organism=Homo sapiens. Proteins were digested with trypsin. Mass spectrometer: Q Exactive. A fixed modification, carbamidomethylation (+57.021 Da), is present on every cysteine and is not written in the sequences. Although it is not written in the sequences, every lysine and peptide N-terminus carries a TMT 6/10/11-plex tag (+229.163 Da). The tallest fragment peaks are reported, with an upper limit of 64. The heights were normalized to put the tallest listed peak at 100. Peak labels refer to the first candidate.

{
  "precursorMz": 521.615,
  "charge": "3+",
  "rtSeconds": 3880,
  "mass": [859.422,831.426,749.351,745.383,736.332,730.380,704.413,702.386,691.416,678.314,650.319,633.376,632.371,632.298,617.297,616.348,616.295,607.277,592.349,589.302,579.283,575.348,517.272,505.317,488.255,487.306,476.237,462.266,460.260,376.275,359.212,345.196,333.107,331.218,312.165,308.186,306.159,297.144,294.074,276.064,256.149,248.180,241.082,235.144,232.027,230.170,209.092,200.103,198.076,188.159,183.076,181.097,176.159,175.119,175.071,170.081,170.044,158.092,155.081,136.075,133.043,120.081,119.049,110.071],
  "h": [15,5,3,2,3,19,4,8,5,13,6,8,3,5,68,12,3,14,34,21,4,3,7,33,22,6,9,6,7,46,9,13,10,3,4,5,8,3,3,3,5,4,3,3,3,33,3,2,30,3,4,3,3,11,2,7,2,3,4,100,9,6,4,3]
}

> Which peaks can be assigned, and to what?
whole tag	230.17
y3-H2O++	308.19
a1	331.22
b1	359.21
y1	376.28
a2	460.26
y2-H2O	487.31
b2	488.26
y2	505.32
a3	589.30
y3-NH3	616.35
b3	617.30
y3	633.38
a4	702.39
y4	704.41
b4	730.38
a5	831.43
b5	859.42

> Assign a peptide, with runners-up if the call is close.
EEEIEAQEK (confidence 99%)

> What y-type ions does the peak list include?
y1, y2, y3 and y4.

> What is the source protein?
DnaJ homolog subfamily C member 8 (DNAJC8, O75937), residues 193 to 201.

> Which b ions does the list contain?
b1, b2, b3, b4 and b5.

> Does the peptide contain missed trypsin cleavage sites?
Zero.